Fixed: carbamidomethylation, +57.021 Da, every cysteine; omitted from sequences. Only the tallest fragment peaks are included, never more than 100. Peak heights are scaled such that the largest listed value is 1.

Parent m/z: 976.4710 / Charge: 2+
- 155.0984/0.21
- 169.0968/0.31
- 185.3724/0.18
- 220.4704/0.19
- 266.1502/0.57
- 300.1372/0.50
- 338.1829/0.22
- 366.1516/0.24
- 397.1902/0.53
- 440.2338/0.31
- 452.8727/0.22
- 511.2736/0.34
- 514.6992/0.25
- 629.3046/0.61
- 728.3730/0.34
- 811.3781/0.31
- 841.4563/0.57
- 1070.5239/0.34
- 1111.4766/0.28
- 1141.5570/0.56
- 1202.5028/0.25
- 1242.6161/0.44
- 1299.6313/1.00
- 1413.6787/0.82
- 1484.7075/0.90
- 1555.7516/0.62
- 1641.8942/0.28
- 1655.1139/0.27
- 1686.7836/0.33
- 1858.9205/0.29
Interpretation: PPAMAANGTANDIVYQYR
Estimated confidence: 99%
Alternatives: none close
Modifications: none; Chemical formula: C85H130N24O27S; Monoisotopic mass: 1950.9258 Da; Error: +0.8 ppm; Bond coverage: 12 of 17; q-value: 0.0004; Source protein: RemA (remA, A5FLS4); Location: 565-582; Neutral mass: 1950.927 Da; Termini: one end was not made by the enzyme
Fragment matches: PA internal (169.10); b3+ (266.15); PAM internal (300.14); y2+ (338.18); b4+ (397.19); y4+ (629.30); y5+ (728.37); b9+ (811.38); y6+ (841.46); y8+ (1070.52); b12+ (1111.48); y9+ (1141.56); y10+ (1242.62); y11+ (1299.63); y12+ (1413.68); y13+ (1484.71); y14+ (1555.75); y15+ (1686.78)

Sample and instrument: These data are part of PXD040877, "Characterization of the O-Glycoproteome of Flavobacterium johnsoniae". Taxonomy: Flavobacterium johnsoniae UW101. Sample conditions: strain: UW101; extract: SDS-PAGE gel bands, trypsin digest. The protease used was trypsin. Run on Orbitrap Fusion Lumos.